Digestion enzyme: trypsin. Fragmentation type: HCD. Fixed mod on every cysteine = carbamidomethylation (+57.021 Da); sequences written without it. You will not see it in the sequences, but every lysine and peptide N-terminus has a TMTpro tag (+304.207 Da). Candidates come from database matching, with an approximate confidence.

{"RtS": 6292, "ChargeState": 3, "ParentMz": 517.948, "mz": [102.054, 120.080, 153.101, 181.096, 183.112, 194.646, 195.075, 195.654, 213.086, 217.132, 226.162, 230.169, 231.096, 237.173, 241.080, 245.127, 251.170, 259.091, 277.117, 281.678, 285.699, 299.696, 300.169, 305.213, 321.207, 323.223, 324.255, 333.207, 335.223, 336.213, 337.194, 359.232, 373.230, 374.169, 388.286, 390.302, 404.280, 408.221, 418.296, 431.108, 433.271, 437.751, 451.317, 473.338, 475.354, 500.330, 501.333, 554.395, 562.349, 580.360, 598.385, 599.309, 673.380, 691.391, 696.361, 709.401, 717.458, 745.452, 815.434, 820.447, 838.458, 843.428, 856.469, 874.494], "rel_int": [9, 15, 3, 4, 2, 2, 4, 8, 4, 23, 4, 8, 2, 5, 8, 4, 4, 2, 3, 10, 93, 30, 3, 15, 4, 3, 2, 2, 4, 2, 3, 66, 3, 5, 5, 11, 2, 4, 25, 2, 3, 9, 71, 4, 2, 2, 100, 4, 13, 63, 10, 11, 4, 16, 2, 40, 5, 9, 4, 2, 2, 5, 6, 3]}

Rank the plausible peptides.
- IT(ph)PFEEK (confidence 99%)

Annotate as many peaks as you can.
501.333,b2-H3PO4
451.317,y1
580.360,y2
709.401,y3
418.296,b1
217.132,int(PF-CO)
691.391,y3-H2O
305.213,cleaved tag
120.080,imm(F)
562.349,y2-H2O
390.302,a1
599.309,b2
598.385,b3-H3PO4
281.678,y2-H2O²⁺
745.452,b4-H3PO4
102.054,imm(E)
241.080,int(EE-H2O)
856.469,y4
843.428,b4
374.169,int(PFE)
226.162,y1²⁺
245.127,int(PF)
815.434,a4
874.494,b5-H3PO4
277.117,int(FE)
259.091,int(EE)
696.361,b3
838.458,y4-H2O
231.096,int(EE-CO)

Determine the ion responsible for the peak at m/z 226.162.
The ion at m/z 226.162 is y1²⁺, corresponding to the last residue (K), charge 2+.

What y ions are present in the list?
y1, y2, y3 and y4.